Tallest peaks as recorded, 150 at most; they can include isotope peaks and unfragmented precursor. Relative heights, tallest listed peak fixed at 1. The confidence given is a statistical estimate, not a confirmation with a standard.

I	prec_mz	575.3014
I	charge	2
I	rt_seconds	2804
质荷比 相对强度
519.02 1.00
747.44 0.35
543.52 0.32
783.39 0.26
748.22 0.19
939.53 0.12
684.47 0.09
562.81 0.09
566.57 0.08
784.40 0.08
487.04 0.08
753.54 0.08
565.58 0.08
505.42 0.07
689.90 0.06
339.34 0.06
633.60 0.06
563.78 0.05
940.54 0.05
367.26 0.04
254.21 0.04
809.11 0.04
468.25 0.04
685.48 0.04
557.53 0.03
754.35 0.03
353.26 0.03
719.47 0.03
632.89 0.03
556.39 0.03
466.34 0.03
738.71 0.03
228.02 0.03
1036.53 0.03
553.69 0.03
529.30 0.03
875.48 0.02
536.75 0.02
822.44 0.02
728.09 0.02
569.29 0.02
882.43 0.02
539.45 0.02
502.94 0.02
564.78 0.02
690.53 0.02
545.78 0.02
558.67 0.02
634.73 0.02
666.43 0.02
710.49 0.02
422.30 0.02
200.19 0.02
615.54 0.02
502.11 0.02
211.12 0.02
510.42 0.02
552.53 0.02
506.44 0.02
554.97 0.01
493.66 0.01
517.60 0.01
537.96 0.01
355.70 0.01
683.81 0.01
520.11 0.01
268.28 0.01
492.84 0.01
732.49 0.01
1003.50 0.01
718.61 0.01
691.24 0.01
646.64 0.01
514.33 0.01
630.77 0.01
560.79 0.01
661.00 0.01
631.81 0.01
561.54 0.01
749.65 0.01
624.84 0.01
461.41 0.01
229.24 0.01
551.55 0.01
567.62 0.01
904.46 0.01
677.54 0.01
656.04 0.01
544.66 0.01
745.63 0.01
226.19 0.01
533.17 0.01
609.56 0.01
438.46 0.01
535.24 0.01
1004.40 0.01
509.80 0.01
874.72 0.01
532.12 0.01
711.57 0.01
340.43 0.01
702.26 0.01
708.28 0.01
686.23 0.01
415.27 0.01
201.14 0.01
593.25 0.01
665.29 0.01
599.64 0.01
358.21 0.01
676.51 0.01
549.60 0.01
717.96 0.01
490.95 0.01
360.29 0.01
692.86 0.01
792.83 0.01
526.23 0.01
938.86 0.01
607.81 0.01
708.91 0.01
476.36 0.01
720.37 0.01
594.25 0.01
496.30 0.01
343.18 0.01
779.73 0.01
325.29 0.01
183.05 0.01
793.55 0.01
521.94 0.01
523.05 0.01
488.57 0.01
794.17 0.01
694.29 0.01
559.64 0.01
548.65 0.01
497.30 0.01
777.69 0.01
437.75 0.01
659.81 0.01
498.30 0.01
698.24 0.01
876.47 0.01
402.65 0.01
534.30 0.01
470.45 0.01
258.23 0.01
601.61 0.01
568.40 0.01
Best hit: IPGVVDFM[+15.9949]QK
P(correct): 99%
Modifications: oxidation on M8
Formula: C52H84N12O15S
Mass error: -1.5 ppm
Bond coverage: 7 of 9
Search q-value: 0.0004
Neutral mass: 1148.588 Da
Order taken from the database: F7-M8, Q9-K10
Identified fragments: 569.29 -> y4, 684.47 -> y5, 783.39 -> y6, 882.43 -> y7, 939.53 -> y8, 1036.53 -> y9, 519.02 -> y9^2, 367.26 -> b4, 466.34 -> b5, 875.48 -> b8, 339.34 -> a4, 566.57 -> precursor-18^2, 685.48 -> y5 13C, 784.40 -> y6 13C, 876.47 -> b8 13C, 940.54 -> y8 13C

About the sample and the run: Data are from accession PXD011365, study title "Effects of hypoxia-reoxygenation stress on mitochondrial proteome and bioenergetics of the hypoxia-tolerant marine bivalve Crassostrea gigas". The origin of the sample is Magallana gigas. The sample: material: gill mitochondria. The sample was digested using trypsin. Fragmentation method: CID. Fragments were measured at unit resolution, so match them within 0.5 m/z.